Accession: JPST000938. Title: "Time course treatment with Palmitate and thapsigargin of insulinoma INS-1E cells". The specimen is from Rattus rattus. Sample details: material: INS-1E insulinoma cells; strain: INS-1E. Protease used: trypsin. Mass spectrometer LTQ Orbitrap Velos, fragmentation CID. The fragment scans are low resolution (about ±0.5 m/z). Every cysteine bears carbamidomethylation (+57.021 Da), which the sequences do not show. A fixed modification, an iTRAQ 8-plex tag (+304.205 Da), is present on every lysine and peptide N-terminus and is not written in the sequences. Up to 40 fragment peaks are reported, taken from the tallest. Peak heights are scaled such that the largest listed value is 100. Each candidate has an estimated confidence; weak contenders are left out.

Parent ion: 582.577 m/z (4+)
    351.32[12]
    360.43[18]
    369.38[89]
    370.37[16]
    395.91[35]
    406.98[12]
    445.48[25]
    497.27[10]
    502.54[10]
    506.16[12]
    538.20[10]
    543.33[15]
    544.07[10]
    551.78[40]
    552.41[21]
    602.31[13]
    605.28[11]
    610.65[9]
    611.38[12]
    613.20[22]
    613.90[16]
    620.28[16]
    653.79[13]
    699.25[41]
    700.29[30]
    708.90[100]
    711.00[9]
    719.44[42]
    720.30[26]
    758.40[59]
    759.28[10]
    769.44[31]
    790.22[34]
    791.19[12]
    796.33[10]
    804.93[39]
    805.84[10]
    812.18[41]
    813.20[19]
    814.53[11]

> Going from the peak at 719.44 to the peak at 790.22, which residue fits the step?
Here the gap is 70.78, a match for alanine (A) with its residue mass of 71.04.

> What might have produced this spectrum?
1. IDSVAVNVSNLVLDSQPPR 0.99

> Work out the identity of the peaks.
b11²⁺ = 708.90, y3 = 369.38, b12²⁺ = 758.40, b4 = 719.44, y7 = 812.18, y6 = 699.25, y15²⁺ = 804.93, b5 = 790.22, y14²⁺ = 769.44, y11²⁺ = 613.20, y7 M+1 = 813.20, y3 M+1 = 370.37, b3 = 620.28, b3-H2O = 602.31, b5 M+1 = 791.19, y4 = 497.27